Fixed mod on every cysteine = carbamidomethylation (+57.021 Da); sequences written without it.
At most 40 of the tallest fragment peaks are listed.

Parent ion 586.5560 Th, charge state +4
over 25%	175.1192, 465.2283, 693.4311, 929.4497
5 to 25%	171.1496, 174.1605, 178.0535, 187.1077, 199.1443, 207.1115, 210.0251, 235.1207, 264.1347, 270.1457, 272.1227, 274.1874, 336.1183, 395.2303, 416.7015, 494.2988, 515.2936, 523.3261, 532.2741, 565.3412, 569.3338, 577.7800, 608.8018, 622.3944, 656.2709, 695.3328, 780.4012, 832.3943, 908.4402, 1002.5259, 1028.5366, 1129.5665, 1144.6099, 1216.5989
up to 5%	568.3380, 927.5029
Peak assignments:
171.1496	int VV-CO
175.1192	y1
187.1077	int VS
199.1443	int VV
235.1207	int PH
272.1227	int GDV
274.1874	y2
336.1183	int YGD
395.2303	int PPTV
416.7015	y6²⁺
465.2283	y7²⁺
494.2988	int PPTVV
523.3261	b5
532.2741	y4
608.8018	y10²⁺
622.3944	b6
656.2709	int PHYEE
693.4311	b7
695.3328	y5
832.3943	y6
929.4497	y7
1028.5366	b10
1129.5665	y9
1216.5989	y10
Rank 1: KPPTVVAYGDVSTVPHYEEVR
Match confidence: 99%
Modified residues: none
Mass error: +1.8 ppm
Share of listed intensity explained: 78%
Neutral mass: 2342.195 Da
Order taken from the database: K1-V5, Y8-D10, T13-V14

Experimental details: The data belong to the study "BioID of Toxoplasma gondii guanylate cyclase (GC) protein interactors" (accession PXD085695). The sample comes from Toxoplasma gondii RH. Conditions of this sample: strain: RH; material: tachyzoites (purified from human foreskin fibroblasts); treatment: biotin 160 µM; time: 18 h; medium: D10 medium on human foreskin fibroblasts; extract: streptavidin pull-down of biotinylated proteins, on-bead trypsin digest. Digestion protease: trypsin. Data were collected on Q Exactive.